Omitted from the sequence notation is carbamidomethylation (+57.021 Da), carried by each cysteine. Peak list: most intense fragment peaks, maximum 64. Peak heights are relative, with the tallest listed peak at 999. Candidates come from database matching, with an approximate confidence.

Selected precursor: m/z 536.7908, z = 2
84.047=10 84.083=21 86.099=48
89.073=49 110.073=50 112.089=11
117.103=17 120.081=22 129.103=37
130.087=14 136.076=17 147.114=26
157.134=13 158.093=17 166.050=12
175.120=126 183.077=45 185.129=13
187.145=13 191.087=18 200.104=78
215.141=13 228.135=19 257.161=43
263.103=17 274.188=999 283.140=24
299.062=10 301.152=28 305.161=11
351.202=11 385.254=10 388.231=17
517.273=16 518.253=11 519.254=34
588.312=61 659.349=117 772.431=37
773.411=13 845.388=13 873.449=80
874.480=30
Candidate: AQTLAAEVNR, 99%
PTMs: none; Formula: C44H77N15O16; Precursor mass error: -0.2 ppm; Bond coverage: 7 of 9; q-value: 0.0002; From protein: Probable cytosol aminopeptidase (pepA, A0ABY3Z7W7); Taxon: Streptomyces rimosus; Neutral mass: 1071.567 Da; Order not shown by the fragments: A1-Q2, V8-N9
Fragment ions: y1 (175.120) | y6 (659.349) | b2 (200.104) | y5 (588.312) | L/I immonium (86.099) | b2-NH3 (183.077) | y7 (772.431) | b3 (301.152) | b3-H2O (283.140) | y3 (388.231) | y1-NH3 (158.093) | y4 (517.273)

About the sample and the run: The biological source of the sample is Streptomyces rimosus subsp. rimosus. Recorded for this sample: material: cells. Enzyme used for proteolysis: trypsin. MS used: Q Exactive HF. Fragments with a clear isotope pattern were recalculated as singly charged ions.